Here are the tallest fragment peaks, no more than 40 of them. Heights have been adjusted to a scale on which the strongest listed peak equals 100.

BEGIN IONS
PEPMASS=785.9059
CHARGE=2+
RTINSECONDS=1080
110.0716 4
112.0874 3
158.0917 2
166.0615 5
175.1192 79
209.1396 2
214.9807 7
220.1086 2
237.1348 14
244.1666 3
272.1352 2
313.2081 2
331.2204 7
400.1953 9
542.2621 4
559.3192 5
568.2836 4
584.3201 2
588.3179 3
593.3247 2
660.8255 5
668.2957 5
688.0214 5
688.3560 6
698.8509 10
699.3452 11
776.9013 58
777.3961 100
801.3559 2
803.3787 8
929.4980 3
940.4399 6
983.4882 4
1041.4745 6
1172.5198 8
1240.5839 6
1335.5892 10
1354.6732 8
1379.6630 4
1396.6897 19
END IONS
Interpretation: QQEQLRAEQERR
Certainty: 90%
Lower-ranked matches: none found
Formula: C62H107N25O23
Mass error: +0.1 ppm
Intensity explained: 70%
Bond coverage: 4 of 11
Protein: Scaffold attachment factor B2 (Safb2, Q80YR5)
Position in protein: 757-768
Protein's organism: Mus musculus
Matched peaks: 112.0874 (imm(R-NH3)), 158.0917 (y1-NH3), 175.1192 (y1), 313.2081 (y2-H2O), 331.2204 (y2), 584.3201 (y9-H2O^2), 588.3179 (y4), 593.3247 (y9^2), 698.8509 (b11^2), 699.3452 (y5-H2O), 776.9013 (precursor-H2O^2), 777.3961 (precursor-NH3^2), 983.4882 (b8), 1240.5839 (b10), 1379.6630 (b11-NH3), 1396.6897 (b11)
Apparently also in the isolation window: VHYMTHGANNNSAR (2+), giving 237.1348 (b2), 400.1953 (b3), 803.3787 (y8), 1041.4745 (y10), 1172.5198 (y11), 1335.5892 (y12)

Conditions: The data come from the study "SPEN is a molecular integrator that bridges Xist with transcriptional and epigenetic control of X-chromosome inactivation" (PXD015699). Species of origin: Mus musculus. Recorded for this sample: material: nuclear extract; extract: GFP-trap immunoprecipitate. Digestion enzyme: trypsin. Instrument and fragmentation method: Q Exactive HF-X, HCD.